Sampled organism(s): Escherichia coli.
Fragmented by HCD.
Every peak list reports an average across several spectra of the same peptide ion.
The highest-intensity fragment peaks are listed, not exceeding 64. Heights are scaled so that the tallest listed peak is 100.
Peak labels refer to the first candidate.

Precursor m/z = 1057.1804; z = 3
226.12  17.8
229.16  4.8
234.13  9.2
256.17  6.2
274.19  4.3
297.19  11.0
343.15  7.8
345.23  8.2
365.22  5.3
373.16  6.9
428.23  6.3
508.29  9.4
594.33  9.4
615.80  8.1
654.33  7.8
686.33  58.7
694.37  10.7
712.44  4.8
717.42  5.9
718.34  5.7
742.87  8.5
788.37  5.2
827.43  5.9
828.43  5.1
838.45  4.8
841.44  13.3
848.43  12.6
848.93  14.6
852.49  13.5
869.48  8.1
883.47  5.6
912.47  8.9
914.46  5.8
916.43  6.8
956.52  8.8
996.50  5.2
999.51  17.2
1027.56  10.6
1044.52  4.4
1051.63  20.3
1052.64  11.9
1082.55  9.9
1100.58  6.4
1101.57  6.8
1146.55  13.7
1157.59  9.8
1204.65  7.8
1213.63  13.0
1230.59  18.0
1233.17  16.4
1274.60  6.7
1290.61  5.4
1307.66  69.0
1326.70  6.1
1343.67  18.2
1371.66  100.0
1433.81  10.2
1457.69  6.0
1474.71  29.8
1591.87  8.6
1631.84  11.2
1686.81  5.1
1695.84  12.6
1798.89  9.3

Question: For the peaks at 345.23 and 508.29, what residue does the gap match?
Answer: For a gap of 163.06, the match is tyrosine (Y), with residue mass 163.06.

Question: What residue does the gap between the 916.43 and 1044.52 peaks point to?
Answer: Between the peaks lies a gap of 128.09, matching lysine (K), for which the residue mass is 128.09.

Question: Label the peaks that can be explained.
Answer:
274.19,y2
345.23,y3
508.29,y4
694.37,y5
841.44,y6
912.47,y7
999.51,y8
1146.55,y9
1274.60,y10
1371.66,y11
686.33,y11++
742.87,y12++
1695.84,y14
848.43,y14++
1457.69,y25++
256.17,b3
788.37,b8
916.43,b9
1044.52,b10
1230.59,b12
615.80,b12++
1343.67,b13
1474.71,b14
1798.89,b17
1082.55,y9-CH4SO
1307.66,y11-CH4SO
654.33,y11-CH4SO++
1631.84,y14-CH4SO
226.12,internal PQ
343.15,internal MPN
373.16,internal PQM(ox)
848.93,y14++ isotope

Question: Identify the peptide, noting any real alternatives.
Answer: IAATMDNAQKGEIMPNIPQM(ox)SAFWYAVR
Certainty: very strong
Alternative assignments: nothing close

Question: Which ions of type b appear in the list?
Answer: b3, b8, b9, b10, b12, b13, b14 and b17.

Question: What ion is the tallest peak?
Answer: The ion y11 gives the peak at m/z 1371.66; it corresponds to the last 11 residues (PQMSAFWYAVR), charge 1+.